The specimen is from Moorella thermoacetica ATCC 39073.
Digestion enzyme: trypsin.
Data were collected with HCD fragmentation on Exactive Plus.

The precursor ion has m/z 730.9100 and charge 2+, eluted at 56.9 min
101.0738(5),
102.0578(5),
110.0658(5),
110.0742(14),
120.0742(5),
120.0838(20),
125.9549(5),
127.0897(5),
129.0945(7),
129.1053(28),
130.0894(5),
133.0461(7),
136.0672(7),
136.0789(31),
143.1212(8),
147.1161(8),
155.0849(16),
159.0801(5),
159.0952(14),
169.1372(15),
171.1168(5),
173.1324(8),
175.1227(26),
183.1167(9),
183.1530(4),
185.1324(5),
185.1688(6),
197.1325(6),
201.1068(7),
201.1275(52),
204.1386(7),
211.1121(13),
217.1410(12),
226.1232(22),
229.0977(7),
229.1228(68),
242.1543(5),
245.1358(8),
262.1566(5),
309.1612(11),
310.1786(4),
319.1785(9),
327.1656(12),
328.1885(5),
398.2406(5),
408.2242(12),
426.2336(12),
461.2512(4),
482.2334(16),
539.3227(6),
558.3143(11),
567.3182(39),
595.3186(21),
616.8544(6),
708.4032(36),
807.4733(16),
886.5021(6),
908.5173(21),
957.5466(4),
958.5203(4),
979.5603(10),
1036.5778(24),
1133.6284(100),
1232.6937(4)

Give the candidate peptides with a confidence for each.
* EVVPGATVILYGSR	99%

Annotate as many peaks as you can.
y4 482.23; y5 +L 595.32; y6 +I 708.40; y7 +V 807.47; y8 +T 908.52; y9 +A 979.56; y10 +G 1036.58; y11 +P 1133.63; y11(2+) 567.32; y12 +V 1232.69; y12(2+) 616.85; b3 +EVV 328.19; y11-18(2+) 558.31; b3-18 310.18; internal-PGAT 327.17; internal-PGATV 426.23